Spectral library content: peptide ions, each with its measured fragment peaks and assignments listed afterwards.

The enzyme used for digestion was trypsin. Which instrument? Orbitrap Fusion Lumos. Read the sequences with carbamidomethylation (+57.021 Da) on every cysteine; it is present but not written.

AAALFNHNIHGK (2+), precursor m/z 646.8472
[966.492,999] = y8
[214.119,828] = b3
[819.424,456] = y7
[143.082,437] = b2
[1079.574,421] = y9
[341.194,420] = y3
[705.379,407] = y6
[1150.610,378] = y10
[204.134,365] = y2
[949.465,331] = y8-NH3
[839.415,327] = b8
[626.305,295]
[952.497,275] = b9
[568.321,250] = y5
[387.272,184]
[169.097,182]
[1061.560,174] = a10
[513.221,172] = internal-FNHN
[299.209,163] = a4
[1221.639,143] = y11
[697.353,140]
[763.362,138]
[1089.559,137] = b10
[479.237,128] = internal-NHNI
[931.453,128]
[454.278,126] = y4
[252.109,126] = internal-NH
[820.414,126]
[365.194,124] = internal-HNI
[327.203,121] = b4
[785.371,120]
[1133.593,118] = y10-NH3
[725.373,111] = b7
[810.425,111]
[115.081,111]
[802.397,108] = y7-NH3
[129.102,99] = y1-H2O
[739.387,97]
[366.153,90] = internal-NHN
[175.119,88]
[924.503,81] = a9
[609.279,80]
[157.134,80]
[1044.534,78]
[616.300,78]
[195.088,77] = internal-HG
[822.392,77] = b8-NH3
[323.183,73] = y3-H2O
[371.240,72]
[735.368,72]
[1275.661,69]
[947.477,68]
[120.081,68] = imm. F
[629.325,67]
[399.178,64] = internal-FNH
[347.183,62]
[260.088,61]
[474.262,59]
[598.309,57]
[876.446,57]
[935.474,56] = b9-NH3
[256.166,54] = internal-AAL
[588.303,54]
[551.294,53] = y5-NH3
Confidence: 0.99

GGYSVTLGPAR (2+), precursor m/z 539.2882
[614.364,999] = y6
[800.462,530] = y8
[400.231,433] = y4
[136.076,420] = imm. Y
[713.431,345] = y7
[513.315,272] = y5
[1077.536,253]
[818.357,138]
[347.135,132] = b4-H2O
[233.165,84]
[175.119,76] = y1
[782.450,72] = y8-H2O
[343.209,71] = y3
[120.081,70]
[383.205,68] = y4-NH3
[278.114,57] = b3
[365.146,54] = b4
[401.182,48]
[418.209,42]
[233.092,41] = internal-YS-H2O
[251.103,39] = internal-YS
[310.176,39]
[326.183,38] = y3-NH3
[332.161,36]
[346.125,34]
[570.337,34]
[850.478,33]
[283.141,29]
[597.336,27] = y6-NH3
[903.420,27]
[446.204,24] = b5-H2O
[473.245,23]
[475.230,23]
[436.220,22]
[199.181,22]
[386.240,21]
[159.113,20] = internal-SV-CO
[250.119,20] = a3
[931.440,20]
[963.531,20] = y9
[129.102,19]
[509.189,19]
[223.108,18] = internal-YS-CO
[384.194,18]
[169.097,18] = internal-PA
[187.108,17] = internal-SV
[595.345,17]
[201.124,17] = internal-VT
[509.739,16]
[147.113,16]
[217.082,16]
[270.145,15] = internal-SVT-H2O
[337.152,15] = a4
[226.119,15] = internal-GPA
[433.210,15]
[302.114,15]
[419.202,14]
[573.270,14]
[320.125,14]
[496.287,14] = y5-NH3
[288.155,14] = internal-SVT
[530.275,13]
[808.349,13]
[691.339,13]
Confidence: 0.99